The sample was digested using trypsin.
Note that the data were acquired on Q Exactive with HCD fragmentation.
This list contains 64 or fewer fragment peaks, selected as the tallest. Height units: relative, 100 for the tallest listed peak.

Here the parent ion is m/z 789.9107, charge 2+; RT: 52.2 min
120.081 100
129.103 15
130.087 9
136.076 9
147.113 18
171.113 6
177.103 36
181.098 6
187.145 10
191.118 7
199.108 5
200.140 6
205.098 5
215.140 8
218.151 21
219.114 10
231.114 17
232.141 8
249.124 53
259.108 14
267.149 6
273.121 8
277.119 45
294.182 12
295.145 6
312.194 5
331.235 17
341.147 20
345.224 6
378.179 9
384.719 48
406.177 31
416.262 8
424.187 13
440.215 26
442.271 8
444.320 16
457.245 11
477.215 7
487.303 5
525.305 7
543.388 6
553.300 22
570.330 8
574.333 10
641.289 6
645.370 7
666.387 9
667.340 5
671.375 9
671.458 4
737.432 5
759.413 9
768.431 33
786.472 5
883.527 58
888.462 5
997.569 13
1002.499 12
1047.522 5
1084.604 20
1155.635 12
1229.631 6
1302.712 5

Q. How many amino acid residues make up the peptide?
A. 14 residues long.

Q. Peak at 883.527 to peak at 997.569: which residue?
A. A residue mass of 114.043, that of asparagine (N), matches the observed gap of 114.042.

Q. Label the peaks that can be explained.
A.
immonium F: 120.081
y1-H2O: 129.103
y1-NH3: 130.087
y1: 147.113
internal FA-CO: 191.118
y2-H2O: 200.140
y2: 218.151
internal FA: 219.114
a2: 249.124
b2-H2O: 259.108
internal FF-CO: 267.149
internal ASN: 273.121
b2: 277.119
internal FF: 295.145
y3: 331.235
internal PDQ: 341.147
b3-H2O: 406.177
b3: 424.187
internal PDQV: 440.215
y8 2+: 442.271
y4: 444.320
b4-H2O: 477.215
y5: 543.388
internal PDQVI: 553.300
internal PDQVII: 666.387
y7: 786.472
y8: 883.527
y9: 997.569
y10: 1084.604
y11: 1155.635
y12: 1302.712

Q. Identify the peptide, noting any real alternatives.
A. EFFASNPDQVIIAK - 99%

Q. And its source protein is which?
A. Alpha-L-fucosidase 2 (FUC95A, Q8L7W8, Arabidopsis thaliana), residues 188 to 201.